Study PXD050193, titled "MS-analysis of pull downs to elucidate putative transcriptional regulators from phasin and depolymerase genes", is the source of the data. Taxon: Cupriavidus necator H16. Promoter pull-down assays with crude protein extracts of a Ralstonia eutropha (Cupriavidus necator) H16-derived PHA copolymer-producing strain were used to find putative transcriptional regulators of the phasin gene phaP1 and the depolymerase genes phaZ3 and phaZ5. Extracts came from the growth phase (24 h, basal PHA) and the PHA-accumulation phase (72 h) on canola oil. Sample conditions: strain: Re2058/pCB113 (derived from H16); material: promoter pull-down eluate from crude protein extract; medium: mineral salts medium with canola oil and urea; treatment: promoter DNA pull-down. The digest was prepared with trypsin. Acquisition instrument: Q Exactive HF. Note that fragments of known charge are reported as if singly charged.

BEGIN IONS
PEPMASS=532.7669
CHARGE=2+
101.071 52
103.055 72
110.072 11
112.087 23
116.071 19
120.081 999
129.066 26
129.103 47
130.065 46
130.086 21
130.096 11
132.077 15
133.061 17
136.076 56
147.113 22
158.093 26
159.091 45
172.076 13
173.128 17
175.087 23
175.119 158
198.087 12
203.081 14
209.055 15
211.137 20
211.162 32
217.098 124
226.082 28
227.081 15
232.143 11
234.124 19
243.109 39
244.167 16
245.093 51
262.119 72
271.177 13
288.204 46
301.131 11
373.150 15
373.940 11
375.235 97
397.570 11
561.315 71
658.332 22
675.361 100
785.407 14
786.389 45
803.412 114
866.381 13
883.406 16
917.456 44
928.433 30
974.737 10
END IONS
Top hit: FNQNWSIR
Est. probability: 99%
Molecular formula: C48H69N15O13; Theoretical neutral mass: 1063.5199 Da; Share of listed intensity explained: 72%; Measured neutral mass: 1063.519 Da
Peak assignments:
175.119: y1
288.204: y2
375.235: y3
561.315: y4
675.361: y5
803.412: y6
917.456: y7
262.119: b2
158.093: y1-17
271.177: y2-17
658.332: y5-17
785.407: y6-18
786.389: y6-17
245.093: b2-17
373.150: b3-17
234.124: a2
243.109: internal-NQ
301.131: internal-NW
101.071: immonium Q
112.087: immonium R-17
120.081: immonium F
159.091: immonium W